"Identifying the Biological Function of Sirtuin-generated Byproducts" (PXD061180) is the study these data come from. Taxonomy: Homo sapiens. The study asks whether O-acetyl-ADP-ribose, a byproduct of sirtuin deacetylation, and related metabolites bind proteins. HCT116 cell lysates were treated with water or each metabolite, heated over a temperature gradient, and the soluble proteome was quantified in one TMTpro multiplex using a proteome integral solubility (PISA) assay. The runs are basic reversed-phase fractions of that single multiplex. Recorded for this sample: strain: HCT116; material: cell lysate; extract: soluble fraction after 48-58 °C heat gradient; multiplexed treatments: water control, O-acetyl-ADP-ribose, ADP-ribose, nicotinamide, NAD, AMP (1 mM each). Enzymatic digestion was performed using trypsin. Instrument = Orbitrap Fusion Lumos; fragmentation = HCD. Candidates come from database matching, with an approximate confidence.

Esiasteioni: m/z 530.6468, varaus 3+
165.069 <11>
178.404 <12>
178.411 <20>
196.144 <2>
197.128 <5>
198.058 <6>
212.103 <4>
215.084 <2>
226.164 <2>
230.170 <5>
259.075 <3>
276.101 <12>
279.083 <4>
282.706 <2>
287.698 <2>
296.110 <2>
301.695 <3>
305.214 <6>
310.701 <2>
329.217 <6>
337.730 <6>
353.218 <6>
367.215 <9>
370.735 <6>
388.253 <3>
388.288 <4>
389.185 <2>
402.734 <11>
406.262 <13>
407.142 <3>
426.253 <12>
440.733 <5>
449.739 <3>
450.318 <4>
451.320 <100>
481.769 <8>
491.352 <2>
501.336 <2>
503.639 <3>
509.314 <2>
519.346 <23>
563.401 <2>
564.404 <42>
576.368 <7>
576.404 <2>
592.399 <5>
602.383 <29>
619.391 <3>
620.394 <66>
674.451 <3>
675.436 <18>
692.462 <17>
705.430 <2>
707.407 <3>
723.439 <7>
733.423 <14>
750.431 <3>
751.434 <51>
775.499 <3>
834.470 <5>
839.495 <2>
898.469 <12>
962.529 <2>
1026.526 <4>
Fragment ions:
451.320 → y1+ +K[TMTpro]
226.164 → y1++
564.404 → y2+ +L
282.706 → y2++
692.462 → y3+ +Q
839.495 → y4+ +M[Oxidation]
406.262 → b1+ +[TMTpro]-T
519.346 → b2+ +L
620.394 → b3+ +T
751.434 → b4+ +M
898.469 → b5+ +M[Oxidation]
1026.526 → b6+ +Q
674.451 → y3-H2O+
675.436 → y3-NH3+
775.499 → y4-CH4SO+
501.336 → b2-H2O+
602.383 → b3-H2O+
733.423 → b4-H2O+
834.470 → b5-CH4SO+
962.529 → b6-CH4SO+
491.352 → a2+
592.399 → a3+
723.439 → a4+
509.314 → p-CH4SO+++
276.101 → int M[Oxidation]Q
279.083 → int MM[Oxidation]
389.185 → int M[Oxidation]QL
407.142 → int MM[Oxidation]Q
305.214 → whole tag
Proposed peptides:
1. [TMTpro]-TLTMM[Oxidation]QLK[TMTpro] | high, 99%
Modified residues: a TMTpro tag on the N-terminus, oxidation on M5 and a TMTpro tag on K8
Chemical formula: C57[13C]14H126N12[15N]4O19S2
Calculated mass: 1588.9178 Da
Error: +0.5 ppm
Share of listed intensity explained: 71%
Bond coverage: 7 of 7
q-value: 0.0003
Specificity: one end was not made by the enzyme